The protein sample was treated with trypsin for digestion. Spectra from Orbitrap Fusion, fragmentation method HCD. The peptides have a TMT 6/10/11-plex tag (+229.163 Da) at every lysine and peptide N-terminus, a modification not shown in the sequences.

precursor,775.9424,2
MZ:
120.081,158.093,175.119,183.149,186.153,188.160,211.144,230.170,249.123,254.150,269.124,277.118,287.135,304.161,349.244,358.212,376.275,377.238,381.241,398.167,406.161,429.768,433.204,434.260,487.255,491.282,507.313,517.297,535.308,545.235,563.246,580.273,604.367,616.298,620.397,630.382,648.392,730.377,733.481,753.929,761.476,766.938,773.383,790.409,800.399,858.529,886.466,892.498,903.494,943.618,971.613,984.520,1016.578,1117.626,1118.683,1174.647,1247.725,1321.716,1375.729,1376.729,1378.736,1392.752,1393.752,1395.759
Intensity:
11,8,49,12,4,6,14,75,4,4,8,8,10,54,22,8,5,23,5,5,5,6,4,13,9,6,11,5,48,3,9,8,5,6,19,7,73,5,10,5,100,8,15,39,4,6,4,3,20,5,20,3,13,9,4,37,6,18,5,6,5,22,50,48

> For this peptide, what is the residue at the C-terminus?
Arginine, written R.

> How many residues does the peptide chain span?
11 residues long.

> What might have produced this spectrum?
FGTILPIFEER [0.99]

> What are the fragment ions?
y1 = 175.119, y2 = 304.161, y3 = 433.204, y4 = 580.273, y6 = 790.409, y7 = 903.494, y8 = 1016.578, y9 = 1117.626, y10 = 1174.647, b1 = 377.238, b2 = 434.260, b3 = 535.308, b4 = 648.392, b5 = 761.476, b6 = 858.529, b7 = 971.613, b8 = 1118.683, b9 = 1247.725, y1-NH3 = 158.093, y2-NH3 = 287.135, y4-NH3 = 563.246, y6-NH3 = 773.383, y7-NH3 = 886.466, b3-H2O = 517.297, b4-H2O = 630.382, a1 = 349.244, a3 = 507.313, a4 = 620.397, a5 = 733.481, a7 = 943.618, parent-H2O++ = 766.938, internal LP-CO = 183.149, internal LP = 211.144, internal FE-CO = 249.123, internal FE = 277.118, internal PIF = 358.212, internal FEE = 406.161, internal PIFE = 487.255, internal PIFEE = 616.298, immonium F = 120.081, whole tag = 230.170

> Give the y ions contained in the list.
y1, y2, y3, y4, y6, y7, y8, y9 and y10.

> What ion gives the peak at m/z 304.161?
m/z 304.161 = y2; the last 2 residues (ER), charge 1+.

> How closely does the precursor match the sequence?
With a calculated m/z of 775.9426, the error comes to -0.3 ppm.